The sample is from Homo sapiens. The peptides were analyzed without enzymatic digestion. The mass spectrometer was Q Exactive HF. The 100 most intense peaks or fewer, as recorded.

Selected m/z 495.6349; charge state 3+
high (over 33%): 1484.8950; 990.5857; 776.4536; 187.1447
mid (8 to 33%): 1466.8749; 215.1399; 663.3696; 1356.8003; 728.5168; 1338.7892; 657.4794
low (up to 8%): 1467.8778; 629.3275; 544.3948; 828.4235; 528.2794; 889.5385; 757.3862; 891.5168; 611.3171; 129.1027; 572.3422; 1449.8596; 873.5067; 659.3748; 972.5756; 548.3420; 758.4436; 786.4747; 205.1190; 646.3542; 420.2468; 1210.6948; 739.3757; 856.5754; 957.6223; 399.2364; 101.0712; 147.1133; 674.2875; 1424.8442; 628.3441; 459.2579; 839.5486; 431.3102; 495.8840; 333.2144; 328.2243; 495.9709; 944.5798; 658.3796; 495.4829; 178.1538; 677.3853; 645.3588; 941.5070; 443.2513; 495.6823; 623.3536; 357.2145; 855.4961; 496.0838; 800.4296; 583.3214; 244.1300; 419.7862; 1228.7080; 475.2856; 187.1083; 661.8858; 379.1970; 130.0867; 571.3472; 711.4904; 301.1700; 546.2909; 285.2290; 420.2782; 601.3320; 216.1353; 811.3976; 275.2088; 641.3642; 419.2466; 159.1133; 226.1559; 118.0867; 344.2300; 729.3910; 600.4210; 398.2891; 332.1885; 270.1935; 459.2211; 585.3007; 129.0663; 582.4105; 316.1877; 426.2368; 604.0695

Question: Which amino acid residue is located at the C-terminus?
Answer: Lysine, i.e. K.

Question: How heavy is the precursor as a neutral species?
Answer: 1483.883 Da, from (m/z − 1.00728) × 3.

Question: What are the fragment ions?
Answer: [(101.0712, "imm. Q"), (129.1027, "y1-H2O+"), (130.0867, "y1-NH3+"), (147.1133, "y1+"), (270.1935, "b2+"), (275.2088, "y2+"), (379.1970, "b6++"), (399.2364, "b3+"), (420.2782, "y7-NH3++"), (431.3102, "y3+"), (528.2794, "b4+"), (544.3948, "y4+"), (601.3320, "a5+"), (611.3171, "b5-H2O+"), (629.3275, "b5+"), (657.4794, "y5+"), (711.4904, "y6-NH3+"), (728.5168, "y6+"), (729.3910, "a6+"), (739.3757, "b6-H2O+"), (757.3862, "b6+"), (800.4296, "a7+"), (811.3976, "b7-NH3+"), (828.4235, "b7+"), (839.5486, "y7-NH3+"), (856.5754, "y7+"), (941.5070, "b8+"), (957.6223, "y8+"), (1210.6948, "b10+"), (1338.7892, "b11+"), (1484.8950, "prec+")]

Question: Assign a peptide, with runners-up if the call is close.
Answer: RLEETQALLRKK
Estimated probability: 99%
Other possibilities: nothing close
Probable co-eluting peptide: TIIDKSKSV, charge 2, m/z 495.79; its peaks: y1+ 118.0867, y2+ 205.1190, b2+ 215.1399, b3+ 328.2243, y3+ 333.2144, y4+ 420.2468, b4+ 443.2513, y5+ 548.3420, b5+ 571.3472, b6+ 658.3796, y6+ 663.3696, y7+ 776.4536, b7+ 786.4747, b8+ 873.5067, y8+ 889.5385